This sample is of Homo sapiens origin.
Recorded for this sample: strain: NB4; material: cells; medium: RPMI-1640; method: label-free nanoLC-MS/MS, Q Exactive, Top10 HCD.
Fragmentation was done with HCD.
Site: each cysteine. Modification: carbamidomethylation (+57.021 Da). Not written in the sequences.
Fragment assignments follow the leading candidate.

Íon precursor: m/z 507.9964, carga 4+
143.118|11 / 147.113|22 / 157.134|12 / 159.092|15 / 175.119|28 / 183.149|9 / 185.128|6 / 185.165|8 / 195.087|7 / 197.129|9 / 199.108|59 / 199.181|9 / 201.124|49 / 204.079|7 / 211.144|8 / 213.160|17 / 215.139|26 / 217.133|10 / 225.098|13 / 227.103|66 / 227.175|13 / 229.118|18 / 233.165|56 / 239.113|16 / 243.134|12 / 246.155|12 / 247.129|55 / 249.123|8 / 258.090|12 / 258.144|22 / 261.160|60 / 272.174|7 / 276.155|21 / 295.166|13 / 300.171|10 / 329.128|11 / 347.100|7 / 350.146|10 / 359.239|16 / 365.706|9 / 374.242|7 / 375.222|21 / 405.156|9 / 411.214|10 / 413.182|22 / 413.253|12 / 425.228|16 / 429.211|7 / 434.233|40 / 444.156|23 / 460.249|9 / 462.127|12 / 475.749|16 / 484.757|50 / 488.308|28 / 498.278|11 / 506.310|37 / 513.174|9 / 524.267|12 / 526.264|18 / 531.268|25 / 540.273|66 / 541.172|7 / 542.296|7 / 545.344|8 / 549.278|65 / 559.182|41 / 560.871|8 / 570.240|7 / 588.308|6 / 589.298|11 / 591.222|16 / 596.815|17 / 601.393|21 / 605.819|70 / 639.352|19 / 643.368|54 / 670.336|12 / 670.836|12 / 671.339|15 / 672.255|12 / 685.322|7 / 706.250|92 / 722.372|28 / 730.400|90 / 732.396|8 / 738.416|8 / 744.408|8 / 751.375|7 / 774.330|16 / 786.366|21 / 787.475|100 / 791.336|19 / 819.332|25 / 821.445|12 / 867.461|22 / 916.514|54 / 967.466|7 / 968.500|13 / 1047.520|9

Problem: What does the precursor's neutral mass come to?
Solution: It is 2027.956 Da, since (m/z − 1.00728) × 4 gives that value.

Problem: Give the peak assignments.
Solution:
| m/z | ion |
|---|---|
| 175.12 | y1 +R |
| 246.16 | y2 +A |
| 359.24 | y3 +L |
| 506.31 | y4 +F |
| 643.37 | y5 +H |
| 730.40 | y6 +S |
| 365.71 | y6++ |
| 867.46 | y7 +H |
| 434.23 | y7++ |
| 968.50 | y8 +T |
| 484.76 | y8++ |
| 549.28 | y9++ +E |
| 605.82 | y10++ +L |
| 405.16 | b3 +FPC |
| 591.22 | b5 +AD |
| 706.25 | b6 +D |
| 819.33 | b7 +L |
| 425.23 | y7-H2O++ |
| 475.75 | y8-H2O++ |
| 540.27 | y9-H2O++ |
| 596.82 | y10-H2O++ |
| 217.13 | a2 |
| 791.34 | a7 |
| 329.13 | int. PCA |
| 347.10 | int. CAD |
| 444.16 | int. PCAD |
| 462.13 | int. CADD |
| 559.18 | int. PCADD |

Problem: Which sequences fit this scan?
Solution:
1) FPCADDLLETHSHFLAR [0.99]

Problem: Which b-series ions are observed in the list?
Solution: b3, b5, b6 and b7.